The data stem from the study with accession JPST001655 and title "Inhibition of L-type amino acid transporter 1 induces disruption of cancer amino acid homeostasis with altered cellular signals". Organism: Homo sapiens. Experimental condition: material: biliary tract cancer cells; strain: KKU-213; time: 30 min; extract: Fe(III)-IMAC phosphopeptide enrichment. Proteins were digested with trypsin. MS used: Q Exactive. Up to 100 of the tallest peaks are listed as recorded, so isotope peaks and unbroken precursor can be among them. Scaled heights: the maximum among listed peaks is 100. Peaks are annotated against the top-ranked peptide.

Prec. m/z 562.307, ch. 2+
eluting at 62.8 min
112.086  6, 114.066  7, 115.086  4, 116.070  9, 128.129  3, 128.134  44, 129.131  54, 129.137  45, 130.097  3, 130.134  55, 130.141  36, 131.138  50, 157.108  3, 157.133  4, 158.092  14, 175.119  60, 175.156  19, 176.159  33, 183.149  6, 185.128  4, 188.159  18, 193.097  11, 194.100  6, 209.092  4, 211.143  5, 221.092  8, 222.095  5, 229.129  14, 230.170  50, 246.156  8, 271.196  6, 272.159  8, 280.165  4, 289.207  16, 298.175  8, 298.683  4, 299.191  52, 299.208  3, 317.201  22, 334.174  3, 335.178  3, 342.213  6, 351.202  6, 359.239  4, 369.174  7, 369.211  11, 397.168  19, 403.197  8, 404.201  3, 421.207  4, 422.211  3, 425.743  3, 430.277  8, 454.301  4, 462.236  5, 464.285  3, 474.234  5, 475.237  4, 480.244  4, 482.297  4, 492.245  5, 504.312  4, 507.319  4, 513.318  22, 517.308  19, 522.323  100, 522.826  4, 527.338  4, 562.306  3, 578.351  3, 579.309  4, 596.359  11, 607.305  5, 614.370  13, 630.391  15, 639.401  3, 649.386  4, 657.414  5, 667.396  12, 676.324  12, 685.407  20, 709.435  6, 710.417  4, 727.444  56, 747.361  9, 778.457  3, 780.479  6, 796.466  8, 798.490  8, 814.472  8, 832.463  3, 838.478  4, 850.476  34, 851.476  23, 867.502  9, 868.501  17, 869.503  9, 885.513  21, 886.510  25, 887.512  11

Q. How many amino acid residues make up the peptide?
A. Peptide length = 8 residues.

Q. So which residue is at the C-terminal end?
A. R (arginine).

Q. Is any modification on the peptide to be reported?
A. Yes; a TMT 6/10/11-plex tag on the N-terminus and phosphorylation on S1.

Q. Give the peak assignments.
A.
ion	m/z
y_1	175.119
y_7	727.444
tag reporter	130.134
tag reporter	129.131
tag reporter	131.138
intact tag	230.170
tag reporter	129.137
tag reporter	128.134
tag reporter	130.141
parent-H3PO4^2	513.318
y_5	517.308
b_1	397.168
y_6	630.391
y_1-NH3	158.092
y_2-NH3	229.129
b_5-H3PO4	667.396
b_4-H2O	676.324
b_4-H3PO4	596.359
int PLSA	369.211
b_5-H2O	747.361
y_4	430.277
int LSA	272.159
int PLS	298.175
y_2	246.156
a_1	369.174
immonium R-NH3	112.086
b_6-H3PO4	780.479
y_3-NH3	342.213
y_7-H2O	709.435
b_3	607.305
y_3	359.239
a_3	579.309
int PLS-H2O	280.165
y_7-NH3	710.417
int PLSAL	482.297
y_1-H2O	157.108
parent^2	562.306
tag reporter	128.129

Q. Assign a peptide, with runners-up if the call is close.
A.
1. [TMT6plex]-S[Phospho]PLSALAR - almost certain, 99%